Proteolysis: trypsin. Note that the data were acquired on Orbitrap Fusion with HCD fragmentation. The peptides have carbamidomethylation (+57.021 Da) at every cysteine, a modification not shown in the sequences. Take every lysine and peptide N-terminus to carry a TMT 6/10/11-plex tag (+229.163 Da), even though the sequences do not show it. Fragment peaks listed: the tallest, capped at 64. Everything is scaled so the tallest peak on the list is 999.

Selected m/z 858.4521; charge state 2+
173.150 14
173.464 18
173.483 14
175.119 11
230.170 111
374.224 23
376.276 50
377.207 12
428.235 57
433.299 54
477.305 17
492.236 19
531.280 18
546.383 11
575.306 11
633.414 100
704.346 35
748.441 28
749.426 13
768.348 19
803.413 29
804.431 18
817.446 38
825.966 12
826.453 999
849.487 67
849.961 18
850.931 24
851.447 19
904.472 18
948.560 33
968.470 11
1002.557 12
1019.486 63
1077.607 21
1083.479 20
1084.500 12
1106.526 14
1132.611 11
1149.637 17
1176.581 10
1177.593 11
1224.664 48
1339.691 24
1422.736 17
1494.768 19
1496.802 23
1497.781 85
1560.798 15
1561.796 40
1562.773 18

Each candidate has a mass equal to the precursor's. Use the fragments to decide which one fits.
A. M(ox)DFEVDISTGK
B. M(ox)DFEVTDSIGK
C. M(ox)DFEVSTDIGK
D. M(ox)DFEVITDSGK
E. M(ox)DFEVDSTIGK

Answer: B
Matched b and y fragment ions: 10 for A, 15 for B, 11 for C, 10 for D and 11 for E.

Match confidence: 99%
Fragment ions: 376.276 y1, 433.299 y2, 546.383 y3, 633.414 y4, 748.441 y5, 849.487 y6, 948.560 y7, 1077.607 y8, 1224.664 y9, 1339.691 y10, 377.207 b1, 492.236 b2, 768.348 b4, 968.470 b6, 1083.479 b7, 428.235 b2-CH4SO, 575.306 b3-CH4SO, 704.346 b4-CH4SO, 803.413 b5-CH4SO, 1019.486 b7-CH4SO, 1106.526 b8-CH4SO, 826.453 precursor-CH4SO^2+, 230.170 tag ion